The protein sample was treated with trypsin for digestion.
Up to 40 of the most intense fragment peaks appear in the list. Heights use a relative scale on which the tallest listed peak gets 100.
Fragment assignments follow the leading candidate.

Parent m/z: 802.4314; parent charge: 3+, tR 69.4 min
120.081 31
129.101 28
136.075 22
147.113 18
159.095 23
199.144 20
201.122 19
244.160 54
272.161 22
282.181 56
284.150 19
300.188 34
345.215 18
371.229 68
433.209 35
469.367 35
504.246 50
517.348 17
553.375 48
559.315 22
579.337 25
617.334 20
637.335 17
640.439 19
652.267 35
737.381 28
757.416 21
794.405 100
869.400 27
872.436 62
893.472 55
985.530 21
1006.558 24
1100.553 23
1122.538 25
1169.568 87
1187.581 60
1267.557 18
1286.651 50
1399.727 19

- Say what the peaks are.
  120.08,immonium F
129.10,y1-H2O
147.11,y1
345.22,y3
433.21,SFTP internal
737.38,y7
757.42,b7
794.41,y8
872.44,b8
893.47,y9
985.53,b9
1006.56,y10
1100.55,b10
1169.57,b11-H2O
1187.58,b11
1286.65,b12
1399.73,b13

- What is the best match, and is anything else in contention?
  KADLDTLDIDSVLLVGGTSFTPK (confident)

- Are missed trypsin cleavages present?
  Number missed: 1, directly after K1.